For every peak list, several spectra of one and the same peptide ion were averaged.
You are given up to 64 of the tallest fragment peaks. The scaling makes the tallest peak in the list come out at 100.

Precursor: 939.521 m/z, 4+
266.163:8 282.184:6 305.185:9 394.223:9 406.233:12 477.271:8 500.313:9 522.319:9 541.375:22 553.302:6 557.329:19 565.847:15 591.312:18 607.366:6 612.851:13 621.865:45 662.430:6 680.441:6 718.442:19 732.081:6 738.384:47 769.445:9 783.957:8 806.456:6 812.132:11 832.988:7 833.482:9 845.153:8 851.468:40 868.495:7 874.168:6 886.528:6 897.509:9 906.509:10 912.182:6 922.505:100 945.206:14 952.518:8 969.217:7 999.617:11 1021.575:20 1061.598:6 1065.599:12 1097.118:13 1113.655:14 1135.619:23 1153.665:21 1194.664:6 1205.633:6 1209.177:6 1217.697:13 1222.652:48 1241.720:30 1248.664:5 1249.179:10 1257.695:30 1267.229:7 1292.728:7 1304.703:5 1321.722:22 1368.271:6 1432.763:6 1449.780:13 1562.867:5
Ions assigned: [(305.19, "y3 +TGK"), (406.23, "y4 +T"), (477.27, "y5 +A"), (591.31, "y6 +N"), (738.38, "y7 +F"), (851.47, "y8 +I"), (922.51, "y9 +A"), (1021.58, "y10 +V"), (1135.62, "y11 +N"), (1222.65, "y12 +S"), (1321.72, "y13 +V"), (1449.78, "y14 +Q"), (1562.87, "y15 +I"), (1257.70, "y25^2"), (266.16, "b2 +KH"), (394.22, "b3 +Q"), (522.32, "b4 +K"), (718.44, "b6 +PV"), (886.53, "b8 +PA"), (999.62, "b9 +L"), (500.31, "b9^2"), (1113.66, "b10 +N"), (557.33, "b10^2"), (1241.72, "b11 +Q"), (832.99, "b16^2"), (897.51, "b17^2 +E"), (1061.60, "b20^2 +KEA"), (1097.12, "b21^2 +A"), (1153.67, "b22^2 +I"), (769.45, "b22^3"), (1217.70, "b23^2 +Q"), (812.13, "b23^3"), (1267.23, "b24^2 +V"), (845.15, "b24^3"), (874.17, "b25^3 +S"), (912.18, "b26^3 +N"), (945.21, "b27^3 +V"), (1205.63, "y12-17"), (1304.70, "y13-17"), (1432.76, "y14-17"), (1249.18, "y25-17^2"), (612.85, "b11-17^2"), (282.18, "internal PAL"), (553.30, "internal PGGIVE"), (833.48, "b16^2+i")]
Matches:
1. KHQKPVPALNQPGGIVEKEAAIQVSNVAIFNATTGK (almost certain)
Chemical formula: C167H276N48O50

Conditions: The sample was obtained from Escherichia coli. Tandem mass spectra were obtained by HCD.